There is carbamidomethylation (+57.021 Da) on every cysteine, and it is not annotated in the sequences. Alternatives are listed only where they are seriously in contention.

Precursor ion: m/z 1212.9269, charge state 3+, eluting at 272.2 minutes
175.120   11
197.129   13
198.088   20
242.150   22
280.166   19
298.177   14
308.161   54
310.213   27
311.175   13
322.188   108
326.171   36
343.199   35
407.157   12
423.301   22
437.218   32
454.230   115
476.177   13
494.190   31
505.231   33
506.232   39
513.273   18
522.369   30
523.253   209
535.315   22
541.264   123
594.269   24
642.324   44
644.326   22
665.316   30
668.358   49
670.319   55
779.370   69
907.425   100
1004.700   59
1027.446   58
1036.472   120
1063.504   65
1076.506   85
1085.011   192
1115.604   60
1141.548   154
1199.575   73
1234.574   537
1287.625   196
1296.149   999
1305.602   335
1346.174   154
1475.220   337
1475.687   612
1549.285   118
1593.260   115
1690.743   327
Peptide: [-17.0265]-QTLQSFSGDVPVLIVAGNHDVGNAPTEQNLDDFR - high, 99%
Chemical formula: C158H242N44O55; Calculated monoisotopic mass: 3635.7492 Da; Precursor error: +2.7 ppm; Bonds covered: 15 of 33; Measured neutral mass: 3635.759 Da
Peaks accounted for:
m/z 175.12: y1
m/z 197.13: VP internal
m/z 242.15: LQ internal
m/z 298.18: a3
m/z 308.16: b3-H2O
m/z 310.21: PVL internal
m/z 322.19: y2
m/z 326.17: b3
m/z 343.20: TLQ internal
m/z 407.16: FSGD internal
m/z 423.30: PVLI internal
m/z 437.22: y3
m/z 454.23: b4
m/z 522.37: PVLIV internal
m/z 523.25: b5-H2O
m/z 541.26: b5
m/z 670.32: b6-H2O
m/z 779.37: y6
m/z 907.43: y7
m/z 1036.47: y8
m/z 1085.01: y20++
m/z 1141.55: y21++
m/z 1234.57: y10
m/z 1287.63: y24-NH3++
m/z 1296.15: y24++
m/z 1305.60: y11
m/z 1475.22: y28++

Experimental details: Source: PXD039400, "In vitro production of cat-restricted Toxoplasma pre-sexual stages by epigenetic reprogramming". Species listed for the study: Homo sapiens and Toxoplasma gondii RH. Sample conditions: strain: RH AP2XII-1 mAID / AP2XI-2 mAID; material: infected human foreskin fibroblast cells; genotype: AP2XII-1 and AP2XI-2 conditional double knockdown (auxin-inducible degron); treatment: indole-3-acetic acid (AP2 depletion); time: 48 h; medium: DMEM with 10% fetal bovine serum. Peptides were produced with trypsin as the protease. The experiment used Q Exactive HF as its mass spectrometer.